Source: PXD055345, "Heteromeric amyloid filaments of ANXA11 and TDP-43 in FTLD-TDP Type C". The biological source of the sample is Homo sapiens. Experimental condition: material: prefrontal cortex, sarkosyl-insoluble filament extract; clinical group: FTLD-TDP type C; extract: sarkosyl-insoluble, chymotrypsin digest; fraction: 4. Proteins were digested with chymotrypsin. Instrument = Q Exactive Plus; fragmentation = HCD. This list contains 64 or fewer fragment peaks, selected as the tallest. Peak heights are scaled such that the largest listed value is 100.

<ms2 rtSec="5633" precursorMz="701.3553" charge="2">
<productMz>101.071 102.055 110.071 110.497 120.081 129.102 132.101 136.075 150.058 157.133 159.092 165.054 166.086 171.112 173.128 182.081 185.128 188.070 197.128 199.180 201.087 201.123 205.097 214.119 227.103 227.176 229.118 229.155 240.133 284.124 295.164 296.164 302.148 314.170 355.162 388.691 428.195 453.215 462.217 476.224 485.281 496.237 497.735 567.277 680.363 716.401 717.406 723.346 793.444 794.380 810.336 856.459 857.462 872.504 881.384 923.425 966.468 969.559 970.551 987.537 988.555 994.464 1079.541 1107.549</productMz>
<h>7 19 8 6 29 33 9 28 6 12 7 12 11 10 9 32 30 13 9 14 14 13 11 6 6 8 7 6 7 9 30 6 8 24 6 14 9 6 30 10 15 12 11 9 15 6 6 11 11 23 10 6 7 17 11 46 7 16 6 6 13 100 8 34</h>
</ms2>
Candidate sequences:
1) IPGC(+57.02)PPTAEALLY - very high, 99%
PTMs: carbamidomethylation on C4
Elemental formula: C64H100N14O19S
Precursor error: -3.5 ppm
Cleavages seen: 7 of 12
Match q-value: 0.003
Protein match: NADH dehydrogenase [ubiquinone] iron-sulfur protein 7, mitochondrial (NDUFS7, O75251)
Location: 180-192
Taxon: Homo sapiens
Measured neutral mass: 1400.696 Da
Order taken from the database: I1-C4, P5-T7
Marked peaks: imm(E) = 102.055; imm(Y) = 136.075; y1 = 182.081; y2 = 295.164; int(EAL) = 314.170; b4 = 428.195; int(PPTAE) = 496.237; int(PPTAEA) = 567.277; b7 = 723.346; b8 = 794.380; b9 = 923.425; a10 = 966.468; b10 = 994.464; b11 = 1107.549